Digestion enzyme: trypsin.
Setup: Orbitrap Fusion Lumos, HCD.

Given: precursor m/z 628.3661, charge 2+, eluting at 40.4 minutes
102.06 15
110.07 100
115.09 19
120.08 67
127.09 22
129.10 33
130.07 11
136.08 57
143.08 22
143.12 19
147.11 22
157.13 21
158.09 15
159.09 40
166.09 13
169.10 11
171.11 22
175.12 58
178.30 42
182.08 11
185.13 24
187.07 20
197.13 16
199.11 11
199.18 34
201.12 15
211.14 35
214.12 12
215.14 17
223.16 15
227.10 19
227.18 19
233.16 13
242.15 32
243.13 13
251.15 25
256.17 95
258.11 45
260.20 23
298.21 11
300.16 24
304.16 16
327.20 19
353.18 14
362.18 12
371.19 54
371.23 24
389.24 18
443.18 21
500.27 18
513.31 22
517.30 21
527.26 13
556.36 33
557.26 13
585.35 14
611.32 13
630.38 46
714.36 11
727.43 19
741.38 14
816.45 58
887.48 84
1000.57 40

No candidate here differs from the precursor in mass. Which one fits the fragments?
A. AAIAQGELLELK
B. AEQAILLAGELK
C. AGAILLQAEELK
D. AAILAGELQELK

D, i.e. AAILAGELQELK. The b and y ions that match come to 7 for A, 5 for B, 3 for C and 10 for D.

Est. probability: 99%
Labelled peaks:
102.06,immonium E
115.09,a2
129.10,y1-H2O
143.08,b2
147.11,y1
242.15,internal LAG
256.17,b3
258.11,internal AGE
260.20,y2
298.21,internal AIL
300.16,internal GEL
353.18,internal ELQ-H2O
371.19,internal ELQ
371.23,y3-H2O
389.24,y3
500.27,y4-NH3
517.30,y4
630.38,y5
816.45,y7
887.48,y8
1000.57,y9